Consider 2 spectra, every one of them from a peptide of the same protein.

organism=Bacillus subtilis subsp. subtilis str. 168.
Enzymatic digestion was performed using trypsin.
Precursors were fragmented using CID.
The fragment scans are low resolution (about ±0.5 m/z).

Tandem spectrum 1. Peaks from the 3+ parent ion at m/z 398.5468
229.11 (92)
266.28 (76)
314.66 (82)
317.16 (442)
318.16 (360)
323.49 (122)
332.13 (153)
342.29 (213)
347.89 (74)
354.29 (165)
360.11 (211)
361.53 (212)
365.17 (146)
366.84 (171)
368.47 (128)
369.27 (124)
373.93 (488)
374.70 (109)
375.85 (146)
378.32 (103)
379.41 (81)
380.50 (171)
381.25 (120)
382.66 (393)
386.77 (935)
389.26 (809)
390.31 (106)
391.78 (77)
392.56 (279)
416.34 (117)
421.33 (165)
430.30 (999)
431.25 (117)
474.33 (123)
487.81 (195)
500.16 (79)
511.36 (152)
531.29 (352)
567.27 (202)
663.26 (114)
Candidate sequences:
- DGRGNYTLGIK, 99%
Assignments: y5++ 266.28, y3 317.16, b6++ 332.13, y6++ 347.89, b7++ 382.66, precursor-H2O+++ 392.56, y4 430.30, y4 isotope 431.25, b5 500.16, y9++ 511.36, y5 531.29, b6 663.26

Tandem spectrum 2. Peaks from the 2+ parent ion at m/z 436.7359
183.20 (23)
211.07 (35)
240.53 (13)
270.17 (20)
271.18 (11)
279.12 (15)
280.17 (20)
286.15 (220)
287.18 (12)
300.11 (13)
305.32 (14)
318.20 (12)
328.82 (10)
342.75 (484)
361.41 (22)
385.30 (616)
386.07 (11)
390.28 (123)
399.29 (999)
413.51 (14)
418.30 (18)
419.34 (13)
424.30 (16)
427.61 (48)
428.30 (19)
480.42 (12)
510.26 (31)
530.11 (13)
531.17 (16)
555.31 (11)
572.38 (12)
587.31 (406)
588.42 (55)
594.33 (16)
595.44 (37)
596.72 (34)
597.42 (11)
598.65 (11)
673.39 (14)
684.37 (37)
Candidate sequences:
- LREGMPIG, 85%
Assignments: y3 286.15, b6++ 342.75, b7-H2O++ 390.28, b3 399.29, b5 587.31, b5 isotope 588.42, b6 684.37

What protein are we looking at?
Large ribosomal subunit protein uL5 (rplE, P12877).

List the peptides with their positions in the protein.
LREGMPIG (79-86), DGRGNYTLGIK (123-133).

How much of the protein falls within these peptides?
That is 19 of 179 residues, so 11%.